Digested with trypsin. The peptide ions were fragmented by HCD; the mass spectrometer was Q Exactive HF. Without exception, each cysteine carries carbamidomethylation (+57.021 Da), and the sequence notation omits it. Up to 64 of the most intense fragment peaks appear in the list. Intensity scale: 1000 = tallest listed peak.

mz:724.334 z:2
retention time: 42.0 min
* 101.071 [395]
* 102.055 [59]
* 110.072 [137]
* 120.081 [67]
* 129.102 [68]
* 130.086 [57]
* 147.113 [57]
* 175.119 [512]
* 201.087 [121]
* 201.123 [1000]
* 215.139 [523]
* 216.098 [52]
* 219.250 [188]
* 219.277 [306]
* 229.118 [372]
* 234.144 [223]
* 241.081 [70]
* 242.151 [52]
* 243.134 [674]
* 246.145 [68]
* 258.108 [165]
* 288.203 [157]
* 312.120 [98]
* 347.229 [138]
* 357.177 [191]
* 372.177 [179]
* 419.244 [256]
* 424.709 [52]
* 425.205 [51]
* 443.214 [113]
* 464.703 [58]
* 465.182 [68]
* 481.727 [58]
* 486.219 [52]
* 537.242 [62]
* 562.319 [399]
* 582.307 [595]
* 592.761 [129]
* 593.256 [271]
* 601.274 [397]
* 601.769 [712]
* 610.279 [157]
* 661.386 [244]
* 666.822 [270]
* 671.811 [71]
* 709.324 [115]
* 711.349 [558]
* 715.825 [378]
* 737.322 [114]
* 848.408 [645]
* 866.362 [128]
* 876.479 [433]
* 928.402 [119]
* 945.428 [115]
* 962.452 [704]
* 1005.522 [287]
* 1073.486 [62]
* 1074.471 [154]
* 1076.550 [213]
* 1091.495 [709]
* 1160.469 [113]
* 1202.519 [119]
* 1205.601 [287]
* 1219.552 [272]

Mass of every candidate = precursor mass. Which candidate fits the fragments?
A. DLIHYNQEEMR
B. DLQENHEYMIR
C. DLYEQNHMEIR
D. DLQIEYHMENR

Option B.

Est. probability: 99%
Marked peaks: 101.07: imm Q, 102.06: imm E, 110.07: imm H, 175.12: y1, 201.12: a2, 229.12: b2, 242.15: LQ internal, 258.11: QE internal, 288.20: y2, 357.18: b3, 419.24: y3, 424.71: y6 2+, 481.73: y7 2+, 486.22: b4, 537.24: y8-H2O 2+, 582.31: y4, 601.27: y9-H2O 2+, 601.77: y9-NH3 2+, 610.28: y9 2+, 666.82: y10 2+, 709.32: a6, 711.35: y5, 715.83: parent-NH3 2+, 737.32: b6, 848.41: y6, 866.36: b7, 945.43: y7-NH3, 962.45: y7, 1073.49: y8-H2O, 1074.47: y8-NH3, 1091.50: y8, 1160.47: b9, 1202.52: y9-NH3, 1219.55: y9